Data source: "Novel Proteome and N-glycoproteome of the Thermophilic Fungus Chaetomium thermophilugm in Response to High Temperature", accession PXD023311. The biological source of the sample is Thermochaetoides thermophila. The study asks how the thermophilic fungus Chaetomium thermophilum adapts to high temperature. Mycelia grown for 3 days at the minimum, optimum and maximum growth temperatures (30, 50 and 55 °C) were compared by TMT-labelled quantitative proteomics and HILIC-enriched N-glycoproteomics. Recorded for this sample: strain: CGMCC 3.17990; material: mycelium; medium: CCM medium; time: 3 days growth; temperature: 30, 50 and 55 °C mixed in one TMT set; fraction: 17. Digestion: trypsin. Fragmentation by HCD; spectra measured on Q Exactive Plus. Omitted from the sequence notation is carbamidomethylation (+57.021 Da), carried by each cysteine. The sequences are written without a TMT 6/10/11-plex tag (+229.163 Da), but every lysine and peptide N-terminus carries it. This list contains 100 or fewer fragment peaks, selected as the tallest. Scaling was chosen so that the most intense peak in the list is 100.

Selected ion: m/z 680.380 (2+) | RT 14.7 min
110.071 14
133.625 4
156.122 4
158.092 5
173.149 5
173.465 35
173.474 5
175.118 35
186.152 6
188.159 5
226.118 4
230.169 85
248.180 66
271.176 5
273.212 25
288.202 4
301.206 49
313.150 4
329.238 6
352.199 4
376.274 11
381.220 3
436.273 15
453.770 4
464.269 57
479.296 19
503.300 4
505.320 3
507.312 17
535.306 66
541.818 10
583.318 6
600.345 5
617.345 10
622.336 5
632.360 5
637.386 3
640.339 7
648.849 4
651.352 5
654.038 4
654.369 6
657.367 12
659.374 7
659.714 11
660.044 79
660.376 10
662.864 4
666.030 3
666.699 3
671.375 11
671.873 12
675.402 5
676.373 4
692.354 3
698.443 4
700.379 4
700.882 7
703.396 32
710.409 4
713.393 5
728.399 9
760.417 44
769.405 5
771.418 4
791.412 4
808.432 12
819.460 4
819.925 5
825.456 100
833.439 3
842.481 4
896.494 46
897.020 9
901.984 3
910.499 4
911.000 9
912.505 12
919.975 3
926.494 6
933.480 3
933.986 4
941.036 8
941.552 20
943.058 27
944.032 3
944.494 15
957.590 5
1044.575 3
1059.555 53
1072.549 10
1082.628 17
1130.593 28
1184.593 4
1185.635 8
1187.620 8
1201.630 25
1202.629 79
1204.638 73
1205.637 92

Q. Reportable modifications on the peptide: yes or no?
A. No modifications to list.

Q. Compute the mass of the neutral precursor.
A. 1358.745 Da. Working: subtract the proton mass 1.00728 from the m/z, then multiply by 2.

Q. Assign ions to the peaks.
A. 158.092 y1-NH3, 175.118 y1, 226.118 int(PAG), 230.169 intact tag, 271.176 y2-NH3, 273.212 a1, 288.202 y2, 301.206 b1, 313.150 int(PSQ), 436.273 a2, 464.269 b2, 507.312 a3, 535.306 b3, 583.318 y5-NH3, 600.345 y5, 632.360 b4, 640.339 y6-NH3, 657.367 y6, 671.375 p-H2O²⁺, 671.873 p-NH3²⁺, 675.402 a5, 703.396 b5, 728.399 y7, 760.417 b6, 808.432 y8-NH3, 825.456 y8, 896.494 y9, 926.494 b8-H2O, 944.494 b8, 1059.555 y10, 1072.549 b9, 1185.635 b10

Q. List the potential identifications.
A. AYAPAGPSQLR (very strong, 99%)

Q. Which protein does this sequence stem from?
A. Uncharacterized protein (CTHT_0029570, G0S8E2, Chaetomium thermophilum), residues 353 to 363.